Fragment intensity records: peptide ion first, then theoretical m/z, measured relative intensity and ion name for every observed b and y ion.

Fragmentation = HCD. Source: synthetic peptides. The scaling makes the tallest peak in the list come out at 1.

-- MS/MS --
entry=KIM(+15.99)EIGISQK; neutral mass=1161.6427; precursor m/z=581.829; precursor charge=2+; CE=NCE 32
# m/z (Th)	Relative intensity	ion
362.203	1.000	y3+
921.471	0.970	y8+
147.113	0.788	y1+
532.309	0.788	y5+
1034.555	0.575	y9+
774.436	0.545	y7+
801.454	0.515	b7+
645.393	0.485	y6+
688.370	0.485	b6+
888.486	0.333	b8+
631.348	0.273	b5+
242.186	0.242	b2+
275.171	0.242	y2+
1016.544	0.242	b9+
518.264	0.182	b4+
389.222	0.151	b3+
517.781	0.121	y9++
475.287	0.091	y4+
344.689	0.061	b6++
444.747	0.061	b8++
461.239	0.061	y8++

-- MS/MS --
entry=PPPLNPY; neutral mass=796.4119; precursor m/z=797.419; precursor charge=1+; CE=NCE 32
# m/z (Th)	Relative intensity	ion
700.366	1.000	y6+
519.293	0.460	b5+
279.134	0.180	y2+
405.250	0.180	b4+
603.314	0.130	y5+
195.113	0.120	b2+
393.177	0.080	y3+
616.345	0.020	b6+

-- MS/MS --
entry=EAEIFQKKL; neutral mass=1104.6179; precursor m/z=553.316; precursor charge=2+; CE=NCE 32
# m/z (Th)	Relative intensity	ion
663.419	1.000	y5+
330.130	0.510	b3+
201.087	0.430	b2+
388.292	0.410	y3+
776.503	0.370	y6+
260.197	0.340	y2+
905.545	0.310	y7+
487.769	0.280	b8++
488.795	0.220	y8++
516.350	0.200	y4+
388.755	0.170	y6++
132.102	0.150	y1+
453.276	0.140	y7++
332.213	0.090	y5++
974.531	0.060	b8+
976.583	0.060	y8+
443.214	0.050	b4+
846.436	0.030	b7+

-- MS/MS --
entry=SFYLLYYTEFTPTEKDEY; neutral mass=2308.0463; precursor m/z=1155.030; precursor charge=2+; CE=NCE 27
# m/z (Th)	Relative intensity	ion
881.389	1.000	y7+
398.171	0.800	b3+
511.255	0.660	b4+
1522.658	0.440	y12+
624.339	0.430	b5+
1685.722	0.430	y13+
982.436	0.360	y8+
1359.595	0.350	y11+
787.403	0.280	b6+
1129.505	0.230	y9+
554.246	0.200	y4+
235.108	0.190	b2+
1258.547	0.180	y10+
1798.806	0.140	y14+
950.466	0.130	b7+
683.288	0.100	y5+
1428.672	0.070	b11+
1051.514	0.060	b8+
1327.625	0.060	b10+
1180.556	0.050	b9+
784.336	0.040	y6+
1911.890	0.040	y15+
182.081	0.030	y1+
680.301	0.030	y11++
1111.514	0.030	y17++
956.449	0.020	y15++
1037.980	0.020	y16++
1064.494	0.020	b17++
1998.937	0.020	b16+
426.151	0.010	y3+
899.907	0.010	y14++

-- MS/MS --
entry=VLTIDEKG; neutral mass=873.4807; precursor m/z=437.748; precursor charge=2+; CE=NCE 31
# m/z (Th)	Relative intensity	ion
662.336	1.000	y6+
204.134	0.650	y2+
448.204	0.610	y4+
213.160	0.470	b2+
333.177	0.390	y3+
561.288	0.300	y5+
775.420	0.190	y7+